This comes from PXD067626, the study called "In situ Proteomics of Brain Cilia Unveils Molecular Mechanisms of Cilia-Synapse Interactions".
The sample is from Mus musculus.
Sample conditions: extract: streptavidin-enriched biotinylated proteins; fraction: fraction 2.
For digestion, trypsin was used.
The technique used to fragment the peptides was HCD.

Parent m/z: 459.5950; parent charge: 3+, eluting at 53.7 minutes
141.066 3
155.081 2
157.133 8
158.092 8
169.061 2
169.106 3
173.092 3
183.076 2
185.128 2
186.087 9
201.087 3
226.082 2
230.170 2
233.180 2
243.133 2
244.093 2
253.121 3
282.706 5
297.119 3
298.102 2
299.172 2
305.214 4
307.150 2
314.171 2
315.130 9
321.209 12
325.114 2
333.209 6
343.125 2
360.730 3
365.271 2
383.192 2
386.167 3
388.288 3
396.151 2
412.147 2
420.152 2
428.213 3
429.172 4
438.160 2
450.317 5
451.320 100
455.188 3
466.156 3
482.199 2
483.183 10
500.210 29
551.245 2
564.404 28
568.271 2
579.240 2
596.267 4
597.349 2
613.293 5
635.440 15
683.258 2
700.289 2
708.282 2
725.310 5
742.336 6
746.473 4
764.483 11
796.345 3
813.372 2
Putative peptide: NAENAIEALK(tmtpro)
Posterior probability: 99%
Modifications: a TMTpro tag on K10 | Chemical formula: C53[13C]7H102N14[15N]2O20 | Theoretical neutral mass: 1375.7632 Da | Precursor error: -0.0 ppm | Share of listed intensity explained: 79% | Bonds covered: 8 of 9 | Order not fixed by the main ion series: N1-A2
Fragment annotation:
157.133	internal AI-CO
158.092	a2
169.061	b2-NH3
173.092	internal AE-CO
183.076	internal AE-H2O
185.128	internal AI
186.087	b2
201.087	internal AE
226.082	internal EN-H2O
243.133	internal IE
244.093	internal EN
282.706	y2²⁺
297.119	b3-H2O
298.102	b3-NH3
299.172	internal NAI
305.214	whole tag
314.171	internal AIE
315.130	b3
386.167	internal AENA
412.147	b4-NH3
428.213	internal ENAI
429.172	b4
451.320	y1
482.199	b5-H2O
483.183	b5-NH3
500.210	b5
564.404	y2
596.267	b6-NH3
613.293	b6
635.440	y3
725.310	b7-NH3
742.336	b7
746.473	y4-H2O
764.483	y4
796.345	b8-NH3
813.372	b8